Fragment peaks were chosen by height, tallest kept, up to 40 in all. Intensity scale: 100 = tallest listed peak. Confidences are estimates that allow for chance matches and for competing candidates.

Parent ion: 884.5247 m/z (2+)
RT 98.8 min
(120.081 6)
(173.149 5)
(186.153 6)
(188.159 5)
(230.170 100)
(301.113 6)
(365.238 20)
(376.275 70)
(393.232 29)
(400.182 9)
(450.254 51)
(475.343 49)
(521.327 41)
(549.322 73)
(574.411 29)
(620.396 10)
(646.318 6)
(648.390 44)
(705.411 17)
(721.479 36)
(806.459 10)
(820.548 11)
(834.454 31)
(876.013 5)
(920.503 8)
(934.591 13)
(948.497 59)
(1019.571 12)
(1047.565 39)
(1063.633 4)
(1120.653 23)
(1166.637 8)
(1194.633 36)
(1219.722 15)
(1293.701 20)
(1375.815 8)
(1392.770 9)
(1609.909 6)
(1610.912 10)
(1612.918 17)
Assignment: (tmt)-YGVVGENVFVVK(tmt) (very strong, 99%)
Precursor error: +0.7 ppm
Share of listed intensity explained: 94%
Protein: alpha-glucosidase (Mal-A7, A1Z7F2)
Position in protein: 512-523
Organism: Drosophila melanogaster
Stretches of unproven order: none
Ions assigned: 120.081 = imm. F | 230.170 = tag ion | 301.113 = internal-GEN | 365.238 = a1 | 376.275 = y1 | 393.232 = b1 | 400.182 = internal-VGEN | 450.254 = b2 | 475.343 = y2 | 521.327 = a3 | 549.322 = b3 | 574.411 = y3 | 620.396 = a4 | 648.390 = b4 | 705.411 = b5 | 721.479 = y4 | 806.459 = a6 | 820.548 = y5 | 834.454 = b6 | 876.013 = precursor-NH3²⁺ | 920.503 = a7 | 934.591 = y6 | 948.497 = b7 | 1019.571 = a8 | 1047.565 = b8 | 1063.633 = y7 | 1120.653 = y8 | 1166.637 = a9 | 1194.633 = b9 | 1219.722 = y9 | 1293.701 = b10 | 1375.815 = y11 | 1392.770 = b11

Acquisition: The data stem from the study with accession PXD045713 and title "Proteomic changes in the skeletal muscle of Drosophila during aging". Sample species: Drosophila melanogaster. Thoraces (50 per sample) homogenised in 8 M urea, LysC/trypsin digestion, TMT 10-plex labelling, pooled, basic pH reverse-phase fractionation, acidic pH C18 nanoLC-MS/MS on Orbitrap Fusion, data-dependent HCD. The sample: run type: fraction series; strain: w1118; material: thorax (skeletal muscle), male; mixed conditions: age 1 week and 8 weeks; fraction: 2. Peptides were produced with trypsin as the protease. Peptides were fragmented with HCD and the spectra were recorded on Orbitrap Fusion.